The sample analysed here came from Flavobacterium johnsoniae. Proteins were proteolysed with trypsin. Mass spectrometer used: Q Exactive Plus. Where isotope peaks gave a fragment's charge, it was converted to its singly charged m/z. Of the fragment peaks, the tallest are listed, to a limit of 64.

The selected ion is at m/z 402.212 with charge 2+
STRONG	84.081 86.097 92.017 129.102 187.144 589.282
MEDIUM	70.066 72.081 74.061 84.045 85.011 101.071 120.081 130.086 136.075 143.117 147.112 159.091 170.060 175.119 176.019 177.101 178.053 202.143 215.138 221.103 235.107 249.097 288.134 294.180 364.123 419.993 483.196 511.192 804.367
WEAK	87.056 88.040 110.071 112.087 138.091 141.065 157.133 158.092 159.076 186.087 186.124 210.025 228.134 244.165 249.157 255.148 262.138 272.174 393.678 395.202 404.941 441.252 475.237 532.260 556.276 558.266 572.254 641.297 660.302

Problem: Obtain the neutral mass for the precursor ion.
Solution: 802.409 Da. Working: subtract the proton mass 1.00728 from the m/z, then multiply by 2.

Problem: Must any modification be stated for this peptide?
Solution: The answer is no.

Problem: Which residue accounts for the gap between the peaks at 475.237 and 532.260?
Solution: The distance between the peaks is 57.023, which fits the residue mass of glycine (G), 57.021.

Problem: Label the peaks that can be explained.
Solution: 175.119 (y1), 475.237 (y3), 532.260 (y4), 589.282 (y5), 215.138 (b2), 158.092 (y1-NH3), 572.254 (y5-NH3), 74.061 (a1), 187.144 (a2), 244.165 (a3), 228.134 (int IGG), 86.097 (Imm-L/I), 87.056 (Imm-N), 112.087 (Imm-R-NH3), 159.091 (Imm-W)

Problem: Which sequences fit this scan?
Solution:
  TIGGNWR	85%